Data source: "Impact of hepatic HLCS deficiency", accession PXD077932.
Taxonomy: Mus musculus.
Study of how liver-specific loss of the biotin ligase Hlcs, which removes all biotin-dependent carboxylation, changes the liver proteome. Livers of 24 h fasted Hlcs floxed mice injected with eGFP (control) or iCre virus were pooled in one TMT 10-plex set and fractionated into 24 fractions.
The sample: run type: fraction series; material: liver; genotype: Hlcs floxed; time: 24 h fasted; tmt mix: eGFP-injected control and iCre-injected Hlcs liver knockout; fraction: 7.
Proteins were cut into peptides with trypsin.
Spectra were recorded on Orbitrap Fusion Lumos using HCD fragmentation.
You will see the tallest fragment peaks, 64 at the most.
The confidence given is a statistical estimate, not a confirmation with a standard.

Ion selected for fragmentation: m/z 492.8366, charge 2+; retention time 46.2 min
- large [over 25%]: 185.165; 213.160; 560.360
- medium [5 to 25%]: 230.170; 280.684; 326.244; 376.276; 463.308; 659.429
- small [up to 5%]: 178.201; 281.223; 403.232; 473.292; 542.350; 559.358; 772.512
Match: IVLVPSK[+229.1629] [very strong, 98%]
PTMs: a TMT 6/10/11-plex tag on K7 | Chemical formula: C44[13C]4H86N9[15N]O11 | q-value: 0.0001 | Precursor neutral mass: 983.659 Da | Residues the ladder does not order: I1-V2
Fragment assignments: a2 185.165; b2 213.160; intact tag 230.170; b3 326.244; y1 376.276; y2 463.308; y3-H2O 542.350; y3 560.360; y4 659.429; y5 772.512